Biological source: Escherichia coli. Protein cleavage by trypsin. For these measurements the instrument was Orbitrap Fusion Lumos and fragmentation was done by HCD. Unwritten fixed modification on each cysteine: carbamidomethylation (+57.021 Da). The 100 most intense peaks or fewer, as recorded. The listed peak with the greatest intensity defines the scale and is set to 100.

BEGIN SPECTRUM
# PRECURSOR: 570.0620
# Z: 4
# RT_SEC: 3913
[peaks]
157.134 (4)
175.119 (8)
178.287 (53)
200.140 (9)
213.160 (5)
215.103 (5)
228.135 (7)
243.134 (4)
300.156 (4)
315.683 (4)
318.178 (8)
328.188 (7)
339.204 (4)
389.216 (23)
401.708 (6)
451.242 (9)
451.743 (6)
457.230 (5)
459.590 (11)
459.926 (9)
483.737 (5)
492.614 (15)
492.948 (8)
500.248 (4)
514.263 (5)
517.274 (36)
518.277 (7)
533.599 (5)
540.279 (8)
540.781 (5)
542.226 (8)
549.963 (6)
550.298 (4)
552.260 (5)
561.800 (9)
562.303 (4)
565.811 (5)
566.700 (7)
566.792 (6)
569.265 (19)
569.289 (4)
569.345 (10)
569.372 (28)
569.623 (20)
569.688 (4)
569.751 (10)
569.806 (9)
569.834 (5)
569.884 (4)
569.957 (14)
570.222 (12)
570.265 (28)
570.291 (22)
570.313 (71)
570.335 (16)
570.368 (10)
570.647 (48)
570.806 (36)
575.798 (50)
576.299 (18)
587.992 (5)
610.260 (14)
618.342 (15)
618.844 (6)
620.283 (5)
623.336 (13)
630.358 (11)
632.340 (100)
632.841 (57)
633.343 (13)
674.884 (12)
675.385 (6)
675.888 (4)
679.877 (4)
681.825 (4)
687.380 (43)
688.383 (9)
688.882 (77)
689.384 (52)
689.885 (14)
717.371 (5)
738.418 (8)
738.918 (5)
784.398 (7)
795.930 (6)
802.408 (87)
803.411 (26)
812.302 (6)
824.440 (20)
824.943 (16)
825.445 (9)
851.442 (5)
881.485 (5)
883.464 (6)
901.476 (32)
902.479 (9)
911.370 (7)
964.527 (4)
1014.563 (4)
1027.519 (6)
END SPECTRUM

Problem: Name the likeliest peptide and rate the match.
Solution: HGTQGEKLDLALLVDGLQAE[Methyl]R [90%]

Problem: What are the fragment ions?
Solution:
mz,ion
175.119,y1+ +R
318.178,y2+ +E[Methyl]
389.216,y3+ +A
517.274,y4+ +Q
630.358,y5+ +L
315.683,y5++
687.380,y6+ +G
802.408,y7+ +D
401.708,y7++
901.476,y8+ +V
451.242,y8++
1014.563,y9+ +L
610.260,b6+
851.442,b8+ +KL
483.737,b9++ +D
540.279,b10++ +L
575.798,b11++ +A
632.340,b12++ +L
688.882,b13++ +L
459.590,b13+++
738.418,b14++ +V
492.614,b14+++
795.930,b15++ +D
824.440,b16++ +G
549.963,b16+++
500.248,y4-NH3+
784.398,y7-H2O+
883.464,y8-H2O+
566.792,b11-H2O++
623.336,b12-H2O++
679.877,b13-H2O++
565.811,prec-NH3++++
213.160,int. LV
215.103,int. VD
300.156,int. DLA
328.188,int. LVD
451.743,y8++ M+1
459.926,b13+++ M+1
492.948,b14+++ M+1
518.277,y4+ M+1
540.781,b10++ M+1
550.298,b16+++ M+1
576.299,b11++ M+1
632.841,b12++ M+1
633.343,b12++ M+2
688.383,y6+ M+1
689.384,b13++ M+1
689.885,b13++ M+2
738.918,b14++ M+1
803.411,y7+ M+1
824.943,b16++ M+1
825.445,b16++ M+2
902.479,y8+ M+1

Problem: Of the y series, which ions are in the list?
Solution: y1, y2, y3, y4, y5, y6, y7, y8 and y9.

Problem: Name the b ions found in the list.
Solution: b6, b8, b9, b10, b11, b12, b13, b14, b15 and b16.

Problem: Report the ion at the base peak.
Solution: The annotation at m/z 632.340 is b12++, which stands for the first 12 residues (HGTQGEKLDLAL), charge 2+.